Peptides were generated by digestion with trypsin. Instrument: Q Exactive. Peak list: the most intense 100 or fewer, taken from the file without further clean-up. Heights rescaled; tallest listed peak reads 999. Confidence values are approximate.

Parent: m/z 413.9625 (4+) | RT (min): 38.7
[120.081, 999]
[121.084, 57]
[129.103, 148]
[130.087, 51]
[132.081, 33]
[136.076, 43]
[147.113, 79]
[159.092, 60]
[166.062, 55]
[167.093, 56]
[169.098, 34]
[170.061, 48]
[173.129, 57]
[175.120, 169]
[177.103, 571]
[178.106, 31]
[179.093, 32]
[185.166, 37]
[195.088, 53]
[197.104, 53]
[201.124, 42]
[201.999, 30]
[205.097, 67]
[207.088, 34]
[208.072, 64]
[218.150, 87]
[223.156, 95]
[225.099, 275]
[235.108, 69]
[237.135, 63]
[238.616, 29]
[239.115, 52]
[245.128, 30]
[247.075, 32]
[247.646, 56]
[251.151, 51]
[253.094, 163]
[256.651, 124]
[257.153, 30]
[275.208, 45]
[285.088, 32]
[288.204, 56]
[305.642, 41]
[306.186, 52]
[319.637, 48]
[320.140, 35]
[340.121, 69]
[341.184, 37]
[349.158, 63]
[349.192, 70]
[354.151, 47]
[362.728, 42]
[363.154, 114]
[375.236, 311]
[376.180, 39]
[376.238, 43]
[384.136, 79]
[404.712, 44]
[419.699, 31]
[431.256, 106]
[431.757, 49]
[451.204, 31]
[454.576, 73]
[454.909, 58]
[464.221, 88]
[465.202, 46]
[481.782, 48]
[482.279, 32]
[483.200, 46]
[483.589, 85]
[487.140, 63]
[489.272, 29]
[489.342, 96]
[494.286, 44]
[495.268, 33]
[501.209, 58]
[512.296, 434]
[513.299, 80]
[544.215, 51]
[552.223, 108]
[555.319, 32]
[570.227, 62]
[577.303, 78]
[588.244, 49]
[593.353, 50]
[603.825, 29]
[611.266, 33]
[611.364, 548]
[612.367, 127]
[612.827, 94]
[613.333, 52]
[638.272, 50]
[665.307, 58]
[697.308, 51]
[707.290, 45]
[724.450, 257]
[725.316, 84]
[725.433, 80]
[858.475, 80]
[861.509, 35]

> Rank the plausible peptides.
GFSHDFTHIVHSLR - 99%

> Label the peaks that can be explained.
{"175.120": "y1", "288.204": "y2", "375.236": "y3", "512.296": "y4", "256.651": "y4^2+", "611.364": "y5", "306.186": "y5^2+", "724.450": "y6", "362.728": "y6^2+", "861.509": "y7", "431.256": "y7^2+", "481.782": "y8^2+", "555.319": "y9^2+", "612.827": "y10^2+", "454.576": "y11^3+", "341.184": "y11^4+", "483.589": "y12^3+", "205.097": "b2", "544.215": "b5", "465.202": "b8^2+", "494.286": "y4-H2O", "495.268": "y4-NH3", "247.646": "y4-H2O^2+", "593.353": "y5-H2O", "603.825": "y10-H2O^2+", "177.103": "a2", "173.129": "internal-SL-CO", "197.104": "internal-SH-CO", "201.124": "internal-SL", "207.088": "internal-SH-H2O", "223.156": "internal-HI-CO", "225.099": "internal-SH", "235.108": "internal-FS", "237.135": "internal-VH", "239.115": "internal-TH", "251.151": "internal-HI", "253.094": "internal-HD", "501.209": "internal-HDFT", "120.081": "F immonium", "121.084": "F immonium M+1", "178.106": "a2 M+1", "257.153": "y4^2+ M+1", "376.238": "y3 M+1", "431.757": "y7^2+ M+1", "454.909": "y11^3+ M+1", "513.299": "y4 M+1", "612.367": "y5 M+1", "613.333": "y10^2+ M+1"}